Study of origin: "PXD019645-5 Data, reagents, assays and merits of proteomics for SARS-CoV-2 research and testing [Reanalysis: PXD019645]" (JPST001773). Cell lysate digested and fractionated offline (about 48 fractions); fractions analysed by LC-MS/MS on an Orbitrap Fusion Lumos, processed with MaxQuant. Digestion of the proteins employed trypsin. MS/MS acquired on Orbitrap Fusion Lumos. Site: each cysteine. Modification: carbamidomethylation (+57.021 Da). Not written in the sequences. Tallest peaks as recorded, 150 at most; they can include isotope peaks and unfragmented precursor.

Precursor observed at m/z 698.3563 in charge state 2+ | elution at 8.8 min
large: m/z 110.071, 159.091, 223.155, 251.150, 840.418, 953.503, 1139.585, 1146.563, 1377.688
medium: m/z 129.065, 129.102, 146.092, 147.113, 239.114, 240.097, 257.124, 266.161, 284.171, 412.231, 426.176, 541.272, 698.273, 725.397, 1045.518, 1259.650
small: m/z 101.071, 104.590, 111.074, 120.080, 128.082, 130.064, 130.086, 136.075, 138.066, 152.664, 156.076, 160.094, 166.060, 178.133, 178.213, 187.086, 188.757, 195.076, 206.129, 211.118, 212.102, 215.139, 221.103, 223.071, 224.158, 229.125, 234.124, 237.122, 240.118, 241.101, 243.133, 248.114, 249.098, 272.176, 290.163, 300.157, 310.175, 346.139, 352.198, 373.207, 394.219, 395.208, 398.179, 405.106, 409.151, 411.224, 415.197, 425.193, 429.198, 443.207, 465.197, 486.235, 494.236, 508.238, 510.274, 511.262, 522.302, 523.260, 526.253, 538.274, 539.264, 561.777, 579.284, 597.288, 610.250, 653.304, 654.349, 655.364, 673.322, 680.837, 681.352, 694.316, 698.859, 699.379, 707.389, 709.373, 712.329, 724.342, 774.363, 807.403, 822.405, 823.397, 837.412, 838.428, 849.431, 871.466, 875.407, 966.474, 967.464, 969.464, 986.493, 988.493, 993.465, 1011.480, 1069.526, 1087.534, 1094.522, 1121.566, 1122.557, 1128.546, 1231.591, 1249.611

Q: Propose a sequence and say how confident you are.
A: QQWIDAIEQHK (firm)

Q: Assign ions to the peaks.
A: 147.113 y1, 284.171 y2, 412.231 y3, 541.272 y4, 654.349 y5, 725.397 y6, 840.418 y7, 953.503 y8, 1139.585 y9, 257.124 b2, 443.207 b3, 129.102 y1-H2O, 130.086 y1-NH3, 266.161 y2-H2O, 394.219 y3-H2O, 395.208 y3-NH3, 523.260 y4-H2O, 707.389 y6-H2O, 822.405 y7-H2O, 823.397 y7-NH3, 1121.566 y9-H2O, 1122.557 y9-NH3, 561.777 y9-NH3^2+, 239.114 b2-H2O, 240.097 b2-NH3, 425.193 b3-H2O, 426.176 b3-NH3, 538.274 b4-H2O, 539.264 b4-NH3, 653.304 b5-H2O, 724.342 b6-H2O, 966.474 b8-H2O, 1094.522 b9-H2O, 1231.591 b10-H2O, 101.071 a1, 215.139 internal IE-CO, 243.133 internal IE, 300.157 internal IDA, 415.197 internal WID, 429.198 internal DAIE, 486.235 internal WIDA, 110.071 immonium H, 159.091 immonium W, 111.074 immonium H isotope, 160.094 immonium W isotope, 240.118 b2-H2O isotope, 241.101 b2-NH3 isotope

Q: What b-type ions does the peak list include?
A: b2 and b3.

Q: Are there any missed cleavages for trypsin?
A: None were missed.

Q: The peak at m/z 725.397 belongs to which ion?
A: The peak at m/z 725.397 is the ion y6, which here means the last 6 residues (AIEQHK), charge 1+.

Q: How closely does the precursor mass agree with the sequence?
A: A theoretical m/z of 698.3544 puts the error at +2.7 ppm.